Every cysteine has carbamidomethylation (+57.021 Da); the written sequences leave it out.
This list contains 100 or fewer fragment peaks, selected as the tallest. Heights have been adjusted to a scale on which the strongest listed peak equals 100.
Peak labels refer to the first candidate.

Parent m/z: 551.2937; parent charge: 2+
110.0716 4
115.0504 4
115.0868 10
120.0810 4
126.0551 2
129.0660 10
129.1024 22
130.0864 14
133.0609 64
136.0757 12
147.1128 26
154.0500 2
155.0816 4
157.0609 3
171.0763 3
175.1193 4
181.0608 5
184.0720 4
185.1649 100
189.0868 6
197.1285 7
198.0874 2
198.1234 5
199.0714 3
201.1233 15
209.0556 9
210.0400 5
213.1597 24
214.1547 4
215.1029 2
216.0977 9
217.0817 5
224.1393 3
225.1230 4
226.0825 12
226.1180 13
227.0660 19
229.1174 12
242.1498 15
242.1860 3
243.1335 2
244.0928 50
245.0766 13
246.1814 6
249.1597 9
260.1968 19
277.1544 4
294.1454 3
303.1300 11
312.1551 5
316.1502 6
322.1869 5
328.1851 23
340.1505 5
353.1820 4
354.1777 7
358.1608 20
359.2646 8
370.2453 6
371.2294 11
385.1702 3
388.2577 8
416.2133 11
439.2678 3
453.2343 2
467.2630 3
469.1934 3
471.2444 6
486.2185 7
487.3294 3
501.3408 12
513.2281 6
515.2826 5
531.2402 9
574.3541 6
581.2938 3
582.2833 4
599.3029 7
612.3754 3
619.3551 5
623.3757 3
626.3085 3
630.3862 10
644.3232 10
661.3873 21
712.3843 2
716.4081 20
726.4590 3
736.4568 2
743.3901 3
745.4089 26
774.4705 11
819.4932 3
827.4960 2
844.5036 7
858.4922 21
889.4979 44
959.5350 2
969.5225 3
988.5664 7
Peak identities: 147.1128 -> y1 +K | 260.1968 -> y2 +L | 388.2577 -> y3 +Q | 501.3408 -> y4 +L | 630.3862 -> y5 +E | 745.4089 -> y6 +D | 858.4922 -> y7 +L | 244.0928 -> b2 +DQ | 129.1024 -> y1-H2O | 130.0864 -> y1-NH3 | 242.1860 -> y2-H2O | 370.2453 -> y3-H2O | 371.2294 -> y3-NH3 | 612.3754 -> y5-H2O | 969.5225 -> y8-NH3 | 226.0825 -> b2-H2O | 227.0660 -> b2-NH3 | 340.1505 -> b3-NH3 | 216.0977 -> a2 | 358.1608 -> internal-LDE | 471.2444 -> internal-LDEL | 486.2185 -> internal-QLDE
Putative IDs:
#1 DQLDELQLK 0.99
PTMs: none
Calculated mass: 1100.5714 Da
Error: +1.4 ppm
Bonds covered: 7 of 8
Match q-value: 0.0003
Neutral mass: 1100.573 Da
Order taken from the database: D1-Q2

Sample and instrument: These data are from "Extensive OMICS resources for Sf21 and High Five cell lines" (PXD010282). Organisms in this study: Spodoptera frugiperda and Trichoplusia ni. The sample: strain: Sf21; material: cells; extract: tryptic peptides, high pH reversed-phase prefractionated; method: MaxQuant Andromeda peak list, HCD FTMS. Protein digestion was performed with trypsin. Fragment peaks have been charge-reduced to 1+ wherever their charge could be determined.